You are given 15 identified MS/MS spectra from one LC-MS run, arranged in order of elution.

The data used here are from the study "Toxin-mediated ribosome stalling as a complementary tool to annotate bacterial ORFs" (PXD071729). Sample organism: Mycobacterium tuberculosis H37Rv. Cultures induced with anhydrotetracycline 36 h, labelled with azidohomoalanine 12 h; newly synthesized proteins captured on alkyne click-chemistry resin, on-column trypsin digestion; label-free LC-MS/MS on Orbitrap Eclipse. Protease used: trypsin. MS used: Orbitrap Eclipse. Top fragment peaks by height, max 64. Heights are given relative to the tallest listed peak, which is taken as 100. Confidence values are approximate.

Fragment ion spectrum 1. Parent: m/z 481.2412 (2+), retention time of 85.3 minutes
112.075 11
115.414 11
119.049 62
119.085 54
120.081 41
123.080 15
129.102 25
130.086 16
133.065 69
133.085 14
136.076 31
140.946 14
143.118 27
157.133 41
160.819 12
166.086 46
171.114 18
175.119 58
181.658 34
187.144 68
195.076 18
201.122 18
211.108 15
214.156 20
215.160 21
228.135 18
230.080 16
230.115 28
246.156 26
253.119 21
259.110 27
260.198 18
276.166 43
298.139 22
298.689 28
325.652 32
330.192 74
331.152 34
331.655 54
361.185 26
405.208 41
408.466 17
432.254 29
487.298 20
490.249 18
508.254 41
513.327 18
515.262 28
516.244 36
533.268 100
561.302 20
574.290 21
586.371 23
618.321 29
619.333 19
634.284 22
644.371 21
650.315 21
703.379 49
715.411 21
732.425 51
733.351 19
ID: [Gln->pyro-Glu]-QFGLQETR, probability 0.99
Cleavages seen: 5 of 7; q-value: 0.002; Protein: PAC2 family protein (Rv2125, O33260); Neutral mass: 960.468 Da
Ions assigned: 120.081 Imm-F | 175.119 y1 | 259.110 b2 | 276.166 y2 | 405.208 y3 | 515.262 y4-18 | 516.244 y4-17 | 533.268 y4 | 703.379 y6

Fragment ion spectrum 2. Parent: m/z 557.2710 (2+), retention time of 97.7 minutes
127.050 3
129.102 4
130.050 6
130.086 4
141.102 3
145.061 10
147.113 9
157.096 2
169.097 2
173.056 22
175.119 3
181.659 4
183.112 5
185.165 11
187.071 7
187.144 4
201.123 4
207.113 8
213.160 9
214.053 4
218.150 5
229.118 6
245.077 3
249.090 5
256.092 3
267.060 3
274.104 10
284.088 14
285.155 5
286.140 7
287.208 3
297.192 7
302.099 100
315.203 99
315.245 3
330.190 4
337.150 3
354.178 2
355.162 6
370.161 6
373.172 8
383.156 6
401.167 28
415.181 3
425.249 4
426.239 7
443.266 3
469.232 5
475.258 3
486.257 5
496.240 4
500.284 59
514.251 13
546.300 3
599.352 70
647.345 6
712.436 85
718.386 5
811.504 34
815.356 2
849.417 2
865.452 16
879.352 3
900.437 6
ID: TM[Oxidation]FATAGAATR, probability 0.90
Cleavages seen: 6 of 10; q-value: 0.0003; Protein: Probable acyl-CoA dehydrogenase FadE24 (fadE24, P95187); Neutral mass: 1112.527 Da
Ions assigned: 175.119 y1 | 249.090 b2 | 475.258 y5 | 546.300 y6 | 647.345 y7 | 718.386 y8 | 865.452 y9

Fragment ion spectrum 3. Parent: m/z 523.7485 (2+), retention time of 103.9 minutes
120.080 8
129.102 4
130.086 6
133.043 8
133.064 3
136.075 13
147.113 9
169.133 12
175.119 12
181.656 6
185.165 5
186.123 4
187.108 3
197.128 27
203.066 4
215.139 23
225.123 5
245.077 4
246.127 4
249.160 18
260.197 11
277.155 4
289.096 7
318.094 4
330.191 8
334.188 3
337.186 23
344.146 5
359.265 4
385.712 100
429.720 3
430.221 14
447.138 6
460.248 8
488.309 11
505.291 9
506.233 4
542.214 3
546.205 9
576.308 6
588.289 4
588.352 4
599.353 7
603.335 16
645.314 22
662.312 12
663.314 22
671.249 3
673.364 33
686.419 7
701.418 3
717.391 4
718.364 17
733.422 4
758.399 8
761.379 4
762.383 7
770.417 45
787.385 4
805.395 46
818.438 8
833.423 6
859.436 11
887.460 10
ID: GAC[Carbamidomethyl]IGPMGQR, probability 0.90
Cleavages seen: 4 of 9; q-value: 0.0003; Protein: Transcription termination/antitermination protein NusA (nusA, P9WIV3); Neutral mass: 1045.482 Da
Ions assigned: 133.043 Imm-C(cam) | 175.119 y1 | 289.096 b3 | 588.289 y5 | 645.314 y6 | 758.399 y7
Likely interfering peptide: ELSDDEVIK (2+, m/z 524.26): 147.113 y1 | 260.197 y2 | 359.265 y3 | 488.309 y4 | 603.335 y5 | 718.364 y6 | 805.395 y7

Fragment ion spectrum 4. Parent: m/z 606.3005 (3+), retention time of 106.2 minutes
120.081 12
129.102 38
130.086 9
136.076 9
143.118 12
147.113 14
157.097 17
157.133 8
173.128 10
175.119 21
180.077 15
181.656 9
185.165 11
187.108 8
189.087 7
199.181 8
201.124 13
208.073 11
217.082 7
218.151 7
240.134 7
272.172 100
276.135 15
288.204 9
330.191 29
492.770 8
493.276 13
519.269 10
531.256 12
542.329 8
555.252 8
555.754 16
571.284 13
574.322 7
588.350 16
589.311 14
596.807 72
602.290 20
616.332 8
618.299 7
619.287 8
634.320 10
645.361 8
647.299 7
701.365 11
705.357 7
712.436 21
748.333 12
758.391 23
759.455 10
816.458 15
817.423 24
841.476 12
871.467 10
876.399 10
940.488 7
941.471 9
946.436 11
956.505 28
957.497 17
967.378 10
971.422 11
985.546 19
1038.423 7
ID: GVTAQEAAAM[Oxidation]IGVASGDPR, probability 0.90
Cleavages seen: 8 of 18; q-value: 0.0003; Protein: Protein RecA (recA, P9WHJ3); Neutral mass: 1815.880 Da
Ions assigned: 129.102 a2 | 157.097 b2 | 175.119 y1 | 240.134 b3-18 | 272.172 y2 | 531.256 y5 | 602.290 y6 | 701.365 y7 | 758.391 y8 | 871.467 y9 | 946.436 b10

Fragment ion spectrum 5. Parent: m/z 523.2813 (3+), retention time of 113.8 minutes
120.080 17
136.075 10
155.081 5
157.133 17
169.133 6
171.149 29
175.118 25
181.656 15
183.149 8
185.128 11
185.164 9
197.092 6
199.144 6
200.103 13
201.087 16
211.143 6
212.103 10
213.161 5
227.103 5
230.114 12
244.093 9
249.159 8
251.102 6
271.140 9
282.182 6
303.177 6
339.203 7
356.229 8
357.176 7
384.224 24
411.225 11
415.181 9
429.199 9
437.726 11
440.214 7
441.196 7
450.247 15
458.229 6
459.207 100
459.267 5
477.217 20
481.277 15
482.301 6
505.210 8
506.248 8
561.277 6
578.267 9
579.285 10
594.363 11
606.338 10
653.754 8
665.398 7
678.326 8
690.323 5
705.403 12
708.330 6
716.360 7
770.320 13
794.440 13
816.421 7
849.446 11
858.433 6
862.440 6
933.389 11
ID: IAAGAPIAEVLDQTQA, probability 0.90
Cleavages seen: 6 of 15; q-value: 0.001; Protein: Ferredoxin reductase (Rv0688, P95034); Neutral mass: 1566.822 Da
Ions assigned: 157.133 a2 | 185.128 b2 | 200.103 y2-18 | 201.087 y2-17 | 356.229 a5 | 384.224 b5 | 481.277 b6 | 594.363 b7 | 665.398 b8 | 794.440 b9

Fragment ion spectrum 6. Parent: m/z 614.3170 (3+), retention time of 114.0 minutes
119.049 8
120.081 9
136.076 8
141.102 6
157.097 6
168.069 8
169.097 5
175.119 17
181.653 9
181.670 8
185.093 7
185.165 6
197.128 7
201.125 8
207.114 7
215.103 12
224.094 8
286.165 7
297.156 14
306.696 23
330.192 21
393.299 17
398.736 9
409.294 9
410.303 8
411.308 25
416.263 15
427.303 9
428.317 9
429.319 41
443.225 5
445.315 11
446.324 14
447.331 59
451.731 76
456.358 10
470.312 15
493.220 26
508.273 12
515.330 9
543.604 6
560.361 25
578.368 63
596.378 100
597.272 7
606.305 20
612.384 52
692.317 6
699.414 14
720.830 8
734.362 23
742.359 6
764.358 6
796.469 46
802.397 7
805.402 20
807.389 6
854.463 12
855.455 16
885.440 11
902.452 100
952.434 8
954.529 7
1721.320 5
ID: GGSLQEVADTSPSPVGAIR, probability 0.90
Cleavages seen: 7 of 18; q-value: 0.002; Protein: Probable peptidoglycan biosynthesis protein MviN (mviN, P9WJK3); Neutral mass: 1839.929 Da
Ions assigned: 175.119 y1 | 297.156 b4-18 | 306.696 y6^2 | 398.736 y8^2 | 416.263 y4 | 443.225 b5 | 515.330 y5 | 612.384 y6 | 699.414 y7 | 796.469 y8

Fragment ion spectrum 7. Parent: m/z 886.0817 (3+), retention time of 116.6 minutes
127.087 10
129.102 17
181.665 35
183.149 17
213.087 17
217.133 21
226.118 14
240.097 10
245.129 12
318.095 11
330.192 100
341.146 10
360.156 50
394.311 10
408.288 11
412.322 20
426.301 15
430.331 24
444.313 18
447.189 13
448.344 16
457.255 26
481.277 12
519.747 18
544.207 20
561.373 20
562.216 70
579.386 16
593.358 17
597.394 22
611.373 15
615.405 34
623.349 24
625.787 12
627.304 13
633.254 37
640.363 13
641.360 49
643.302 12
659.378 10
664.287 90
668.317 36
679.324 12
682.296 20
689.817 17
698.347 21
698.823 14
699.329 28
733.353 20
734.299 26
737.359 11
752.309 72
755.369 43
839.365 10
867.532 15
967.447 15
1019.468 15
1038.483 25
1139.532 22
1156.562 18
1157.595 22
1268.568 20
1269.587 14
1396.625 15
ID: KPDAAGSAGPDATEQIGAGPIPFDSDAT, probability 0.90
Cleavages seen: 10 of 27; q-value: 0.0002; Protein: Sec-independent protein translocase protein TatB (tatB, P9WG99); Neutral mass: 2655.223 Da
Ions assigned: 226.118 int. AGP | 318.095 int. DSD | 341.146 int. AGPD | 360.156 int. PFD | 447.189 int. PFDS | 519.747 b12^2 | 562.216 int. PFDSD | 625.787 b14-18^2 | 627.304 b7 | 633.254 int. PFDSDA | 689.817 b15-18^2 | 698.347 b8 | 698.823 b15^2 | 734.299 y7-18 | 737.359 b9-18 | 752.309 y7 | 755.369 b9 | 967.447 b11 | 1019.468 y10 | 1038.483 b12 | 1139.532 b13 | 1268.568 b14 | 1396.625 b15

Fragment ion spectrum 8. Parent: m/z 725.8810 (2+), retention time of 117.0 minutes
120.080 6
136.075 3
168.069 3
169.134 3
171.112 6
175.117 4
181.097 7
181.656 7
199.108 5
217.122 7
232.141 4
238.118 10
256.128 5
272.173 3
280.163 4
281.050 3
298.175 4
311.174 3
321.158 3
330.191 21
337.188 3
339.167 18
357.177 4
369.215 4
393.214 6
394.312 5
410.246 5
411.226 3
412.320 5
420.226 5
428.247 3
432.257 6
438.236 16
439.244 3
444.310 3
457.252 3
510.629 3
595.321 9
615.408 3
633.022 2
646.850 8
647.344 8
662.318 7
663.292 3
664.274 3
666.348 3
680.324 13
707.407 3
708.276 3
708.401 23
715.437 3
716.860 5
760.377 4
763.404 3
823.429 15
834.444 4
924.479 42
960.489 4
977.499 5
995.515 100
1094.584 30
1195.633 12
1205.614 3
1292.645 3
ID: TGPTVATDIYTVGR, probability 0.99
Cleavages seen: 11 of 13; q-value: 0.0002; Protein: Serine/threonine-protein kinase PknG (pknG, P9WI73); Neutral mass: 1449.747 Da
Ions assigned: 136.075 Imm-Y | 171.112 int. VA | 175.117 y1 | 181.097 int. PT-18 | 199.108 int. PT | 232.141 y2 | 238.118 b3-18 | 256.128 b3 | 298.175 int. PTV | 339.167 b4-18 | 357.177 b4 | 369.215 int. PTVA | 432.257 y4 | 438.236 b5-18 | 595.321 y5 | 646.850 y12^2 | 666.348 y13-18^2 | 708.401 y6 | 823.429 y7 | 924.479 y8 | 977.499 y9-18 | 995.515 y9 | 1094.584 y10 | 1195.633 y11

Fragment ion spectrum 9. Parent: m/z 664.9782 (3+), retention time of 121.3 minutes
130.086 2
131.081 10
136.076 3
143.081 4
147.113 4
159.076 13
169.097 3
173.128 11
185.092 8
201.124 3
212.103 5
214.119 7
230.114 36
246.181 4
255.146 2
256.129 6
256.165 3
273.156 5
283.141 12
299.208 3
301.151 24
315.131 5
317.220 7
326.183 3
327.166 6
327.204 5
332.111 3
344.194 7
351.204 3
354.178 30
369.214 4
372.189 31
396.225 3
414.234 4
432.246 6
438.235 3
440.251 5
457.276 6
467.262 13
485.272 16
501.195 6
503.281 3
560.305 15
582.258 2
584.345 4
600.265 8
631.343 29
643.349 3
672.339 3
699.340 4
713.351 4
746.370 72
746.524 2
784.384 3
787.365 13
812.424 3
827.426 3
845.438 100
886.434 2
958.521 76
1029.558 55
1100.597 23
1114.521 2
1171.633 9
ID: TVTDDYLANNVDYASGFK, probability 0.90
Cleavages seen: 8 of 17; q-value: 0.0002; Protein: Beta-carbonic anhydrase 1 (mtcA1, P9WPJ7); Neutral mass: 1991.913 Da
Ions assigned: 130.086 y1-17 | 136.076 Imm-Y | 147.113 y1 | 173.128 a2 | 201.124 b2 | 351.204 y3 | 438.235 y4 | 672.339 y6 | 787.365 y7 | 886.434 y8 | 1114.521 y10
Likely interfering peptide: SAAAALVDAGADAVK (2+, m/z 665.35): 159.076 b2 | 230.114 b3 | 246.181 y2 | 301.151 b4 | 317.220 y3 | 372.189 b5 | 432.246 y4 | 485.272 b6 | 503.281 y5 | 560.305 y6 | 584.345 b7 | 631.343 y7 | 746.370 y8 | 827.426 b10 | 845.438 y9 | 958.521 y10 | 1029.558 y11 | 1100.597 y12 | 1171.633 y13

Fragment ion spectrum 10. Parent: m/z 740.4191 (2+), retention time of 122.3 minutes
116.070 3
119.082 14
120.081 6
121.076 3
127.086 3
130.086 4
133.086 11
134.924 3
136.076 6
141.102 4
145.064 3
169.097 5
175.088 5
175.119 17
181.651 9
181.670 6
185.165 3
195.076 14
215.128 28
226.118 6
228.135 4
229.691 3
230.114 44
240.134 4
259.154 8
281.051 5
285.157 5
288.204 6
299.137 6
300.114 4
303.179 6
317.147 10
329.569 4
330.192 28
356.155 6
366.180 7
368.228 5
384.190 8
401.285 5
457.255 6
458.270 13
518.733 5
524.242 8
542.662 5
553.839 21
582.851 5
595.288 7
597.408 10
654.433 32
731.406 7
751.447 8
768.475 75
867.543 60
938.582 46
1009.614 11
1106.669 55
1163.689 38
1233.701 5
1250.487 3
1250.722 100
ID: TQSGPAAVNGPVLIR, probability 0.99
Cleavages seen: 12 of 14; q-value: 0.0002; Protein: Isoleucine--tRNA ligase (ileS, P9WFV3); Neutral mass: 1478.824 Da
Ions assigned: 141.102 int. PA-28 | 169.097 int. PA | 175.119 y1 | 226.118 int. GPA | 230.114 b2 | 240.134 int. PAA | 285.157 int. AVN | 288.204 y2 | 299.137 b3-18 | 317.147 b3 | 356.155 b4-18 | 401.285 y3 | 524.242 b6-18 | 553.839 y11^2 | 595.288 b7-18 | 597.408 y5 | 654.433 y6 | 731.406 p-18^2 | 751.447 y7-17 | 768.475 y7 | 867.543 y8 | 938.582 y9 | 1009.614 y10 | 1106.669 y11 | 1163.689 y12 | 1233.701 y13-17 | 1250.722 y13

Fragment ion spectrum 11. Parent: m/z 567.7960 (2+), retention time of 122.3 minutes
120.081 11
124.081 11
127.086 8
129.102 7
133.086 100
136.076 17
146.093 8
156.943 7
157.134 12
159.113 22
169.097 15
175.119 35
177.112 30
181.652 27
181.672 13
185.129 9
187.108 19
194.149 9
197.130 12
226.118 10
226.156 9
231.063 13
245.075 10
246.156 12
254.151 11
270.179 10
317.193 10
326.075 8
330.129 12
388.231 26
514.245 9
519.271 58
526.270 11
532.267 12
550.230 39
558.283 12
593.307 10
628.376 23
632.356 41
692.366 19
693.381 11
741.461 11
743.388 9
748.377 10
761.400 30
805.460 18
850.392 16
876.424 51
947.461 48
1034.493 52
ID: DDVIVM[Oxidation]LSAR, probability 0.90
Cleavages seen: 5 of 9; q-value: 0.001; Protein: Conserved alanine rich protein (Rv2844, I6Y1V1); Neutral mass: 1133.577 Da
Ions assigned: 175.119 y1 | 231.063 b2 | 246.156 y2 | 330.129 b3 | 593.307 y5 | 628.376 y6-64 | 741.461 y7-64 | 805.460 y7
Likely interfering peptide: VSADELMAAAR (2+, m/z 567.28): 187.108 b2 | 317.193 y3 | 388.231 y4 | 519.271 y5 | 632.356 y6 | 761.400 y7 | 876.424 y8 | 947.461 y9 | 1034.493 y10

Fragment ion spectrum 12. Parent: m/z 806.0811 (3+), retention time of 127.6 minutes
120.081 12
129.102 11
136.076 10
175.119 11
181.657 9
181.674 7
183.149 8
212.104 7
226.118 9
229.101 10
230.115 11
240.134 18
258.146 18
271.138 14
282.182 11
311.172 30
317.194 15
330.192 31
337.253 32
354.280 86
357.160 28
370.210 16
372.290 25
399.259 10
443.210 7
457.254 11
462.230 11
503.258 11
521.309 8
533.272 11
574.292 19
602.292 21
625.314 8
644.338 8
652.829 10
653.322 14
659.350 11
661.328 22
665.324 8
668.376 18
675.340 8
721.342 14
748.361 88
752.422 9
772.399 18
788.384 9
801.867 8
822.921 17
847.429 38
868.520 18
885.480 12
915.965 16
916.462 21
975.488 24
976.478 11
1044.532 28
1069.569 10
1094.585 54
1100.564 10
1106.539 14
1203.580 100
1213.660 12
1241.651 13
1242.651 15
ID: GVTAPIAAAGYQLPMQVSSAADAAR, probability 0.99
Cleavages seen: 11 of 24; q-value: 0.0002; Protein: Conserved alanine rich protein (Rv2844, I6Y1V1); Neutral mass: 2415.221 Da
Ions assigned: 129.102 a2 | 136.076 Imm-Y | 175.119 y1 | 212.104 int. SAA-18 | 229.101 int. PM | 230.115 int. SAA | 240.134 b3-18 | 258.146 b3 | 271.138 int. AAAG | 282.182 int. API | 311.172 b4-18 | 317.194 y3 | 357.160 int. PMQ | 503.258 y5 | 521.309 b6-18 | 574.292 y6 | 602.292 y12^2 | 661.328 y7 | 748.361 y8 | 847.429 y9 | 975.488 y10 | 1044.532 y21^2 | 1203.580 y12 | 1213.660 b13

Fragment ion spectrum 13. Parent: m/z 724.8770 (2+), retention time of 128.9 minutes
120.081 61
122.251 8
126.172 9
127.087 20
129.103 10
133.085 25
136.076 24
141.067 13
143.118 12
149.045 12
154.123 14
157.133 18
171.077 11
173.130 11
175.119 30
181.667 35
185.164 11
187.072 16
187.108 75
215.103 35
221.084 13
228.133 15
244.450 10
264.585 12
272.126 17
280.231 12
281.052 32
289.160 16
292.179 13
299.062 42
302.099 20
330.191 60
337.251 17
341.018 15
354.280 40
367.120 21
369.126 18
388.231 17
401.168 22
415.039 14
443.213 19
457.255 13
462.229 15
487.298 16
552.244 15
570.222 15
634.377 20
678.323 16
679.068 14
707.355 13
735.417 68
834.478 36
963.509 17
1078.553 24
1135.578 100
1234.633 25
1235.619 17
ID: DVVGDEVTFVVNR, probability 0.90
Cleavages seen: 11 of 12; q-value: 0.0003; Protein: FO synthase (fbiC, P9WP77); Neutral mass: 1447.739 Da
Ions assigned: 120.081 Imm-F | 175.119 y1 | 187.108 a2 | 215.103 b2 | 272.126 int. VGD | 289.160 y2 | 302.099 int. GDE | 388.231 y3 | 401.168 int. VGDE | 487.298 y4 | 634.377 y5 | 735.417 y6 | 834.478 y7 | 963.509 y8 | 1078.553 y9 | 1135.578 y10 | 1234.633 y11

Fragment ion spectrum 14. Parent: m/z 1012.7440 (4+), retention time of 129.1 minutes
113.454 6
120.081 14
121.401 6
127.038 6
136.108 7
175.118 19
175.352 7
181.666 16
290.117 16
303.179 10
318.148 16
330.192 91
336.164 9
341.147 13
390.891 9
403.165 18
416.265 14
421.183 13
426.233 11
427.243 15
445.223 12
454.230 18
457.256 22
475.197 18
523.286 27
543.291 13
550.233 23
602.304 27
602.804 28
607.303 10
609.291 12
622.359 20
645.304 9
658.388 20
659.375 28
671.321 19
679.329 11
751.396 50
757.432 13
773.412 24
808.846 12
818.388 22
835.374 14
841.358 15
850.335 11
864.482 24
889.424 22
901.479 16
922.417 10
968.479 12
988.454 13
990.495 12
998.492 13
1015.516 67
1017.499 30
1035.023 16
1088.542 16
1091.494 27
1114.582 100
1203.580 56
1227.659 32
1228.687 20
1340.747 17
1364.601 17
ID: AAM[Oxidation]ANPVFAQITAEPSAM[Oxidation]FPSDNGEQLIVNQDELLQR, probability 0.90
Cleavages seen: 16 of 36; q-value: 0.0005; Protein: D-alanyl-D-alanine carboxypeptidase DacB2 (dacB2, I6Y204); Neutral mass: 4046.947 Da
Ions assigned: 120.081 Imm-F | 175.118 y1 | 290.117 b3 | 303.179 y2 | 403.165 int. PSAM[Oxidation] | 416.265 y3 | 475.197 b5 | 543.291 int. PVFAQ | 550.233 int. PSAM[Oxidation]F | 658.388 y5 | 671.321 b7 | 773.412 y6 | 818.388 b8 | 889.424 b9 | 901.479 y7 | 998.492 y8-17 | 1015.516 y8 | 1017.499 b10 | 1114.582 y9 | 1227.659 y10 | 1340.747 y11

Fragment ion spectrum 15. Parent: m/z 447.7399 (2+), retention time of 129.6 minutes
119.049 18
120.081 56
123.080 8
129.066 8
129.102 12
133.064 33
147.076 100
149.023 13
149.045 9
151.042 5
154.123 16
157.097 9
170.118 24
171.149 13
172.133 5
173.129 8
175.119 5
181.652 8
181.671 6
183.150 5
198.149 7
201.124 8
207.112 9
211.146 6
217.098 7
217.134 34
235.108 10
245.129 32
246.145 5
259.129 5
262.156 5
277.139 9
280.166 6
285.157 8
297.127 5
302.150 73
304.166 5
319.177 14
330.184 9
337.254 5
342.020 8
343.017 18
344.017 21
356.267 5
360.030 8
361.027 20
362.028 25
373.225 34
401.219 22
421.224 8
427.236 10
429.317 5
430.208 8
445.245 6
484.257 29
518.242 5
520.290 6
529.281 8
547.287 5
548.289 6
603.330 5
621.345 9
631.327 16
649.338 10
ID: FSLPFGVGA, probability 0.99
Cleavages seen: 5 of 8; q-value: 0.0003; Protein: Phenylalanine--tRNA ligase alpha subunit (pheS, P9WFU3); Neutral mass: 893.465 Da
Ions assigned: 120.081 Imm-F | 129.066 y2-18 | 147.076 y2 | 207.112 a2 | 217.098 b2-18 | 235.108 b2 | 246.145 y3 | 285.157 y4-18 | 302.150 int. PFG | 304.166 int. FGV | 330.184 b3-18 | 401.219 int. PFGV | 427.236 b4-18 | 445.245 b4 | 547.287 y6 | 621.345 a6 | 631.327 b6-18 | 649.338 b6